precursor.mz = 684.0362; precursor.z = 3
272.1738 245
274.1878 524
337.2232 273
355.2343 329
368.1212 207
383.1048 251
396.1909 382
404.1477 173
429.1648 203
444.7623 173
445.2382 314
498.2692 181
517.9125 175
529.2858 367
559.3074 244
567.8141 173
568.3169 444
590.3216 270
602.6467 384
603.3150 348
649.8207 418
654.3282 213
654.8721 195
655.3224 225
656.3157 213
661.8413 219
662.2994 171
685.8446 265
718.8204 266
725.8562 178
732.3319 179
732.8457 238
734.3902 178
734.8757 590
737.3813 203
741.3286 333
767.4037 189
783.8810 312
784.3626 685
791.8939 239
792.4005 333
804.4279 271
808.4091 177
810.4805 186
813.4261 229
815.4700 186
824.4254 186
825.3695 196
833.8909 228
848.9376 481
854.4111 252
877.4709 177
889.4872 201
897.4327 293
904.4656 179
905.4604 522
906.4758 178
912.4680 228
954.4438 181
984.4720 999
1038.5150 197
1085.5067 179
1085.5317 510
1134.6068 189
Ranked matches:
* ILQINGINVTSLEHEDVR [99%]
Mods: none
Explained intensity: 31%
Backbone bonds with an ion: 11 of 17
Observed mass: 2049.087 Da
Residues the ladder does not order: G6-I7, N8-V9, H14-D16, V17-R18
Peak identities: 274.1878 -> y2; 655.3224 -> y5; 784.3626 -> y6; 897.4327 -> y7; 984.4720 -> y8; 1085.5317 -> y9; 649.8207 -> y11²⁺; 734.8757 -> y13²⁺; 791.8939 -> y14²⁺; 912.4680 -> y16²⁺; 355.2343 -> b3; 337.2232 -> b3-H2O; 792.4005 -> y14²⁺ isotope

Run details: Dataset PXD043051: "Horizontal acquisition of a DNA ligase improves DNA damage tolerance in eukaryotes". The sample is from Adineta vaga. Sample details: material: whole animal soluble protein extract. Proteolysis was carried out with trypsin. Measurements were performed with timsTOF Pro as the instrument.